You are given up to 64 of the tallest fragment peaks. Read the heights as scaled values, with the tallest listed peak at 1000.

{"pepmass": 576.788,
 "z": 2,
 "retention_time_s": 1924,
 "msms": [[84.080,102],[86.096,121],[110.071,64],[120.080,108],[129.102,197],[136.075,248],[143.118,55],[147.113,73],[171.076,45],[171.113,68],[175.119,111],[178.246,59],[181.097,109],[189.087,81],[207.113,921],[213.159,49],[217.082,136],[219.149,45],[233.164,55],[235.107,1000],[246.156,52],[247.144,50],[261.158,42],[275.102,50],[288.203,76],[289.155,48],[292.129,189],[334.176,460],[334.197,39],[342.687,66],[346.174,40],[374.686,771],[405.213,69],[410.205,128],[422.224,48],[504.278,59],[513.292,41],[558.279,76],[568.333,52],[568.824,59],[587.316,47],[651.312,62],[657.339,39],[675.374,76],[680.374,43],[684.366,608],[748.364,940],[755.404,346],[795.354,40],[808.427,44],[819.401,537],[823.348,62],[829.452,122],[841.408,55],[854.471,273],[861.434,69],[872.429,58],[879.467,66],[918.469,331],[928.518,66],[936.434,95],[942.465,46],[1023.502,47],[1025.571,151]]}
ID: SFVAPM(ox)SELR, probability 0.99
Explained intensity: 73%
Cleavages seen: 7 of 9
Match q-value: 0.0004
From protein: Large ribosomal subunit protein bL25 (rplY, A0A2M8TU77)
Protein's organism: Prevotella intermedia
Order not shown by the fragments: S1-F2, S7-E8
Peak assignments:
235.107  b2
748.364  y6
207.113  a2
374.686  y6++
684.366  y6-CH4SO
819.401  y7
334.176  b3
755.404  y7-CH4SO
918.469  y8
854.471  y8-CH4SO
217.082  SE internal
410.205  y7++
86.096  Imm-L/I
175.119  y1
120.080  Imm-F
189.087  SE-CO internal
288.203  y2
405.213  b4
171.113  VA internal
342.687  y6-CH4SO++
651.312  y5
504.278  y4
143.118  VA-CO internal
247.144  FV internal
587.316  y5-CH4SO
219.149  FV-CO internal

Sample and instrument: This one is from Prevotella intermedia ATCC 25611 = DSM 20706. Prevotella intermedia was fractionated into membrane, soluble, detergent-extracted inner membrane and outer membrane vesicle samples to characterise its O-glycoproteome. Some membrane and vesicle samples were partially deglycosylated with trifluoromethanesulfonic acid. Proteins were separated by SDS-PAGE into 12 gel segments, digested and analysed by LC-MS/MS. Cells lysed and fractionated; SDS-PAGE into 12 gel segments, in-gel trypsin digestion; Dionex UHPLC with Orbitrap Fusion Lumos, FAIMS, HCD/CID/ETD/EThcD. Conditions of this sample: strain: ATCC 25611. Digested with trypsin. Instrument: Orbitrap Fusion Lumos.